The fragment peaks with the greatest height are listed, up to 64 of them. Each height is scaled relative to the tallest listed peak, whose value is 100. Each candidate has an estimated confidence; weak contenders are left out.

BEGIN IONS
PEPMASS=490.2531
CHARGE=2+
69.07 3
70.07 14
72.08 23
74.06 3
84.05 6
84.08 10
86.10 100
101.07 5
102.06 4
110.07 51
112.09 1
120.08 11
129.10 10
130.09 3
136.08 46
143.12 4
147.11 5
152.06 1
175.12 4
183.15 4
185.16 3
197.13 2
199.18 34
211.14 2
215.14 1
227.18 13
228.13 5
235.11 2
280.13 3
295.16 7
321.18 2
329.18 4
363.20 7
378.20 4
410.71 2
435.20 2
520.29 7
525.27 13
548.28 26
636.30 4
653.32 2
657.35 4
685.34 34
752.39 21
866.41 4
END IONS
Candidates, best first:
- RDYLHYI (likely, 65%)
Observed mass: 978.492 Da
Labelled peaks: 86.10 -> imm L/I, 110.07 -> imm H, 136.08 -> imm Y, 685.34 -> b5, 548.28 -> b4, 520.29 -> a4, 295.16 -> y2, 657.35 -> a5, 435.20 -> b3, 112.09 -> imm R-17

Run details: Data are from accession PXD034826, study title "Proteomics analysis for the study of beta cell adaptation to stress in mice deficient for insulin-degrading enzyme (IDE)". Source species: Mus musculus. The study asks how deficiency of insulin-degrading enzyme (IDE) affects protein homeostasis and the unfolded protein response in pancreatic beta cells. Islets from three IDE knockout and three wild-type non-obese diabetic (NOD) mice were compared by label-free proteomics, each sample injected three times. Conditions of this sample: strain: NOD; material: pancreatic islets. Proteolysis: trypsin. Spectrometer: timsTOF. The peak lists were processed by MaxQuant, which moves fragments of known charge to their 1+ m/z.